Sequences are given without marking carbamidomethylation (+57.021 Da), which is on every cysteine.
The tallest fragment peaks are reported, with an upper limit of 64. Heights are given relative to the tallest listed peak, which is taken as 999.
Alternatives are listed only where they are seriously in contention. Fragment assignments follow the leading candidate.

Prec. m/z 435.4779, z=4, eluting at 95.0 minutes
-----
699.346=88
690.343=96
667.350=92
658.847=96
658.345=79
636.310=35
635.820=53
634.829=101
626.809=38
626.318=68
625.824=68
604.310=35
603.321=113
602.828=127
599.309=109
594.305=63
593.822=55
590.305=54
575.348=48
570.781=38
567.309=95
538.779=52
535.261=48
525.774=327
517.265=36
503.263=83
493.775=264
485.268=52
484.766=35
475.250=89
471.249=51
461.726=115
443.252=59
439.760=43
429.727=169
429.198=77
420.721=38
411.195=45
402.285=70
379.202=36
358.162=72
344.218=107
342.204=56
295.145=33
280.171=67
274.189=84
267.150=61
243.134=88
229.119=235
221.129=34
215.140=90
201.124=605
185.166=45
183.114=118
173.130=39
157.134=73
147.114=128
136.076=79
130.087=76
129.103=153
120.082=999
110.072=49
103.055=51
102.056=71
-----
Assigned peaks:
147.11 → y1 +K
402.29 → y3 +VR
344.22 → y5++ +RE
475.25 → y7++ +M(ox)D
525.77 → y8++ +T
599.31 → y9++ +F
634.83 → y10++ +A
699.35 → y11++ +E
229.12 → b2 +LD
342.20 → b3 +I
471.25 → b4 +E
129.10 → y1-H2O
130.09 → y1-NH3
493.78 → y8-CH4SO++
517.27 → y8-NH3++
567.31 → y9-CH4SO++
590.31 → y9-H2O++
602.83 → y10-CH4SO++
625.82 → y10-H2O++
626.32 → y10-NH3++
667.35 → y11-CH4SO++
690.34 → y11-H2O++
201.12 → a2
443.25 → a4
215.14 → internal-IE-CO
243.13 → internal-IE
358.16 → internal-DIE
429.20 → internal-DIEA
102.06 → Imm-E
120.08 → Imm-F
Best hit: LDIEAFTM(ox)DREVRK (0.99)
PTMs: oxidation on M8; Elemental formula: C74H123N21O25S; Error: +6.0 ppm; Bond coverage: 9 of 13; Protein match: Argininosuccinate synthase (ASS1, P00966); Location: 295-308; Neutral mass: 1737.882 Da; Order not shown by the fragments: L1-D2, M8-D9, R10-E11, V12-R13

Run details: The sample comes from Homo sapiens. Experimental condition: method: Q Exactive, LC-MS/MS. Which fragmentation method? HCD.